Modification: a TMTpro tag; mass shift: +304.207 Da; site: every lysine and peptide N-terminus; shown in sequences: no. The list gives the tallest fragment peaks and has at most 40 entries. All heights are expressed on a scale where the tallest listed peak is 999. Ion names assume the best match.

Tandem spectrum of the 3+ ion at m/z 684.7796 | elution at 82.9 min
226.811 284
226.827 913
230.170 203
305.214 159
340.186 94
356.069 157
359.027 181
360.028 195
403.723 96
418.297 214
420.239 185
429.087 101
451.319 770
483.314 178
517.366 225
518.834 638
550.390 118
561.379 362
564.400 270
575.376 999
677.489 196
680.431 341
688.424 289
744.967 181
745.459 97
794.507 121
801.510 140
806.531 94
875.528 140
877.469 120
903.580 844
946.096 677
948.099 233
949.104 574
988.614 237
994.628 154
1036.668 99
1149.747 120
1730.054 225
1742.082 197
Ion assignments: y1 (451.319); y2 (564.400); y3 (677.489); y4 (806.531); y5 (903.580); b1 (420.239); b3^2 (483.314); b4 (1036.668); b4^2 (518.834); b5 (1149.747); b5^2 (575.376); b7^2 (688.424); b8^2 (744.967); b9^2 (801.510); int. LPE (340.186); whole tag (305.214)
Likeliest peptide: DLKALPELLK, weak; alternatively DIKALPELLK, weak
Observed mass: 2051.317 Da

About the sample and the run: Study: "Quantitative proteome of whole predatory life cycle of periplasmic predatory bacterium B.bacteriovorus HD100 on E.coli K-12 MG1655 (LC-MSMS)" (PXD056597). In terms of species, the sample is from Bdellovibrio bacteriovorus HD100. Conditions of this sample: strain: HD100 and K-12 MG1655; material: cell pellet; genotype: wild type; medium: Ca/HEPES buffer. Proteins were subjected to digestion with trypsin. Recorded on Orbitrap Fusion Lumos.